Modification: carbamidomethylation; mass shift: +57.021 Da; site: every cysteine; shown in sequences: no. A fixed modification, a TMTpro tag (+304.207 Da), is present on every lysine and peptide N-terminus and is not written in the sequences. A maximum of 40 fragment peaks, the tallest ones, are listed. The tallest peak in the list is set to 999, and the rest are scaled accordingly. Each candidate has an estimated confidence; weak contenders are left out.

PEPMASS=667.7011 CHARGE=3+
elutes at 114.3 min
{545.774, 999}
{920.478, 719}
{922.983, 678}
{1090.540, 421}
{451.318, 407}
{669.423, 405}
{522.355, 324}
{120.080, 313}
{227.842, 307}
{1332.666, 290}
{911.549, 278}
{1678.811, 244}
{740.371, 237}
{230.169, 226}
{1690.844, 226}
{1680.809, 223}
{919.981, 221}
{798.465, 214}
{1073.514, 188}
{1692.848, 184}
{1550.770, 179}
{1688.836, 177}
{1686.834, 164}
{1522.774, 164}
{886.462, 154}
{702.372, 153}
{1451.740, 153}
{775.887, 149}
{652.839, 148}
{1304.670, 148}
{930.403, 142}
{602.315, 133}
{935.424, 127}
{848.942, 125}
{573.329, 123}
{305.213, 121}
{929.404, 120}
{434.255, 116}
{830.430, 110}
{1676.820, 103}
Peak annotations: 451.318: y1, 522.355: y2, 669.423: y3, 798.465: y4, 911.549: y5, 434.255: b1, 1090.540: b6, 545.774: b6^2, 602.315: b7^2, 1332.666: b8, 740.371: b9^2, 1550.770: b10, 775.887: b10^2, 573.329: b2-NH3, 702.372: b3-NH3, 830.430: b4-NH3, 1073.514: b6-NH3, 1304.670: a8, 1522.774: a10, 120.080: imm F, 305.213: whole tag
First choice: EREQQDLEFAK - high, 99%
Mods: only the fixed ones; Molecular formula: C75[13C]14H143N19[15N]4O28; Monoisotopic mass: 2000.0824 Da; Share of listed intensity explained: 55%; Cleavages seen: 6 of 10; Protein match: 26S proteasome non-ATPase regulatory subunit 3 (PSMD3, O43242); Protein positions: 513-523; Organism: Homo sapiens; Measured neutral mass: 2000.081 Da; Order not shown by the fragments: R2-D6

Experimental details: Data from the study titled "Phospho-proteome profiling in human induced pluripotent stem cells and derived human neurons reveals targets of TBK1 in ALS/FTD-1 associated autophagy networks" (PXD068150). The sample under study is from Homo sapiens. The digesting enzyme was trypsin. Fragmentation technique: HCD.